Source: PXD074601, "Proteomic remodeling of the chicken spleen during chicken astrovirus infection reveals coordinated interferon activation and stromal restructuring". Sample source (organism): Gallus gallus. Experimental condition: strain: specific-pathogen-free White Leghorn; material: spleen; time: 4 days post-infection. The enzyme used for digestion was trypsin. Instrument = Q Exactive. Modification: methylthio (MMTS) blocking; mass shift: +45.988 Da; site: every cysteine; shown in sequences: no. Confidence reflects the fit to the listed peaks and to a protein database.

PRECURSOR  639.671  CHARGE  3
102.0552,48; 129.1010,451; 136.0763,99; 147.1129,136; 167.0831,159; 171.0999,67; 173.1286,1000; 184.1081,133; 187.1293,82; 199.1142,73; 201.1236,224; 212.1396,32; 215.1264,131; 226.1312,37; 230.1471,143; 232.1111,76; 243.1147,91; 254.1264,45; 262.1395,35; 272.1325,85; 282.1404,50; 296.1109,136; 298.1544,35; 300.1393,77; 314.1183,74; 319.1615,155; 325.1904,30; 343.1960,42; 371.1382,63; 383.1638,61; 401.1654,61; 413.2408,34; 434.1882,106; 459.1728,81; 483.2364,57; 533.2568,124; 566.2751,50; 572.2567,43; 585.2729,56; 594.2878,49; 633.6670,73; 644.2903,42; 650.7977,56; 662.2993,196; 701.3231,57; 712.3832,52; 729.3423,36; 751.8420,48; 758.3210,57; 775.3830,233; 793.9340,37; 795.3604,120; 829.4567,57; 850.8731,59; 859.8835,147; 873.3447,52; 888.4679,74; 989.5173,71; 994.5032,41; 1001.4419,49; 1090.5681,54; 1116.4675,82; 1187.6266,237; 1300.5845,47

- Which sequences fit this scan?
  QMAGLTKPTTIIEVDGDK
Confidence: almost certain, 99%

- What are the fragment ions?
  y1 147.1129; y2 262.1395; y3 319.1615; y4 434.1882; y5 533.2568; y6 662.2993; y7 775.3830; y8 888.4679; y9 989.5173; y10 1090.5681; y11 1187.6266; y15++ 793.9340; y16++ 829.4567; y1-H2O 129.1010; y6-H2O 644.2903; b3-NH3 314.1183; b4-NH3 371.1382; b5-H2O 483.2364; b6-NH3 585.2729; b7-H2O 712.3832; a2 232.1111; parent-H2O+++ 633.6670; int AGLT 343.1960; int EVDG 401.1654; int PTTI 413.2408; Imm-E 102.0552

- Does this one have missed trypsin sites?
  None.

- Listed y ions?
  y1, y2, y3, y4, y5, y6, y7, y8, y9, y10, y11, y15 and y16.

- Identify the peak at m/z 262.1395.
  Assignment for m/z 262.1395: y2, i.e. the last 2 residues (DK), charge 1+.

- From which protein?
  Fatty acid binding protein 3 (FABP3, A0A8V0YHR7), residues 32 to 49.